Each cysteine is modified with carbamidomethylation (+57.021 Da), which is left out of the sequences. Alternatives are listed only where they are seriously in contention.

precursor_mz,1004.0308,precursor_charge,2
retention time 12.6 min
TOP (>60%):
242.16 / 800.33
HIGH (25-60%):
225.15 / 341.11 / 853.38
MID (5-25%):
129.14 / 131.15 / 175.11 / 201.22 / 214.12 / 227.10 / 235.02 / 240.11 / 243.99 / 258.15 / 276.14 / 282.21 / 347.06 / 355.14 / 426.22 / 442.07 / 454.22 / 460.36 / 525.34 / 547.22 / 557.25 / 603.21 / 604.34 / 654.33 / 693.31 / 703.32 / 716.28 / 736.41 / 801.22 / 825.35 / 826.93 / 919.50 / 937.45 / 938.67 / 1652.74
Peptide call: LQLPENFDIHPVGSLAEK
Match probability: 99%
Lower-ranked matches: none
Modifications: none
Chemical formula: C91H143N23O28
Bond coverage: 8 of 17
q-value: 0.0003
Peak assignments: 242.16: b2+, 800.33: y8+, 225.15: b2-NH3+, 826.93: y15++, 355.14: b3+, 937.45: y9+, 460.36: y4+ or y9-H2O++, 825.35: b7-NH3+, 1652.74: y15+, 801.22: y8+ 13C, 276.14: y2+, 703.32: y7+, 347.06: y3+, 258.15: y2-H2O+, 547.22: y5+, 919.50: y9-H2O+, 129.14: y1-H2O+, 214.12: a2+

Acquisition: The peptides result from digestion with trypsin. MS used: Orbitrap Fusion Lumos. MS2 resolution: low (0.5 m/z tolerance).